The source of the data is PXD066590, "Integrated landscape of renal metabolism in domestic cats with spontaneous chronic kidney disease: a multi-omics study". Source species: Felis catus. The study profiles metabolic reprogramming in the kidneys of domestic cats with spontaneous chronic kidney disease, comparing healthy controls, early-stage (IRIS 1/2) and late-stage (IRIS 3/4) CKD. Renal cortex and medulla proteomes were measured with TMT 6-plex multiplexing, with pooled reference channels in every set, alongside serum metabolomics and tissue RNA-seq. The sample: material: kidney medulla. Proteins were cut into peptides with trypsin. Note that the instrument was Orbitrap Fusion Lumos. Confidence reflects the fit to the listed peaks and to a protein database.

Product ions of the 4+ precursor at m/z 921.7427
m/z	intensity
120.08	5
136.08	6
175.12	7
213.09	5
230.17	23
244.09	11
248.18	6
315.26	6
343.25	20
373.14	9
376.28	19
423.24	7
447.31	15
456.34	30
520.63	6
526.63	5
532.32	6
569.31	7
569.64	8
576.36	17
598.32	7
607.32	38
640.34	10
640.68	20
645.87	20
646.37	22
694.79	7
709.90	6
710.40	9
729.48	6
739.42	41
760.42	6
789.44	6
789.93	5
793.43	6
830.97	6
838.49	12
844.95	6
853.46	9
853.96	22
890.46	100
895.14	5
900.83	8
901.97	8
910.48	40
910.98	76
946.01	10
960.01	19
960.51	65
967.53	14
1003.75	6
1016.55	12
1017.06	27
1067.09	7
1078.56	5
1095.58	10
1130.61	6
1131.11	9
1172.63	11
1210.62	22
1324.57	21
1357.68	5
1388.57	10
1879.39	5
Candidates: {"(+229.16)-LERPVTHIDQTGEN(+0.98)VLVETLNQEVYEAK(+229.16)": "40%", "(+229.16)-LERPVTHIDQ(+0.98)TGENVLVETLNQEVYEAK(+229.16)": "35%"}
The fragments leave the site open.
Observed mass: 3682.942 Da
Ions assigned, taking the likeliest candidate:
ion	m/z
Imm-Y	136.08
whole tag	230.17
int. DQ	244.09
a1	315.26
b1	343.25
y1	376.28
y2	447.31
b13+++	569.31
b13+++ M+1	569.64
y3	576.36
b15+++	640.68
b9++	645.87
b9++ M+1	646.37
b10++	709.90
b10++ M+1	710.40
y4	739.42
b11++	760.42
y5	838.49
b13-NH3++	844.95
b13++	853.46
b14-H2O++	901.97
b14++	910.98
b15++	960.51
y6	967.53
b16++	1017.06
y7-NH3	1078.56
y7	1095.58
b18++	1131.11
b19-H2O++	1172.63